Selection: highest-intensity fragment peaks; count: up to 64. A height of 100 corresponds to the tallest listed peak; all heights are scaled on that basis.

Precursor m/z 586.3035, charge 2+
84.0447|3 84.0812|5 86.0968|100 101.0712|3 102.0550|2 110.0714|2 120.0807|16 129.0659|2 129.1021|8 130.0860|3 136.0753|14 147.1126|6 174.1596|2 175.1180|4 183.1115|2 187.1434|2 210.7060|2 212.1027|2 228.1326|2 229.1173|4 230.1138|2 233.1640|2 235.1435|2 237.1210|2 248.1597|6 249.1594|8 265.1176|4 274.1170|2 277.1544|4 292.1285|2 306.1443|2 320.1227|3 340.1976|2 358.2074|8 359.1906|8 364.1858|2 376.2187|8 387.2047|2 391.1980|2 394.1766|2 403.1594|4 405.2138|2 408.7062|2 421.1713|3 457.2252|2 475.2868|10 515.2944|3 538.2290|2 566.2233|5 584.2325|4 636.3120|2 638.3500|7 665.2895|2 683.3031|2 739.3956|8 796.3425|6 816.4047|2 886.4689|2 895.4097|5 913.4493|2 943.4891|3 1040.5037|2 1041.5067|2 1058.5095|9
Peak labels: immonium Q-NH3 84.0447, immonium K-NH3 84.0812, immonium L/I 86.0968, immonium Q 101.0712, immonium F 120.0807, y1-H2O 129.1021, y1-NH3 130.0860, immonium Y 136.0753, y1 147.1126, internal QT-H2O 212.1027, internal VQ 228.1326, b2 229.1173, internal QT 230.1138, internal TY-CO 237.1210, y2 248.1597, internal TY 265.1176, internal GFT 306.1443, internal N(deam)GF 320.1227, y3-H2O 358.2074, y3-NH3 359.1906, internal TYV 364.1858, y3 376.2187, internal YVQ 391.1980, internal N(deam)GFT 421.1713, y4 475.2868, y5 638.3500, y6 739.3956, y7 886.4689, y8 943.4891, y9-H2O 1040.5037, y9-H2O isotope 1041.5067, y9 1058.5095
Likeliest peptide: IN(deam)GFTYVQTK, almost certain
Formula: C54H82N12O17; Monoisotopic mass: 1170.5921 Da; Precursor mass error: +0.3 ppm; Intensity explained: 74%; Backbone bonds with an ion: 9 of 9; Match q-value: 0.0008

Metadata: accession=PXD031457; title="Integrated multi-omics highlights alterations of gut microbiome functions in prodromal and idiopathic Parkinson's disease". Experimental condition: organism: human gut metagenome; material: feces. Enzyme used for proteolysis: trypsin. Instrument for these spectra: Q Exactive HF.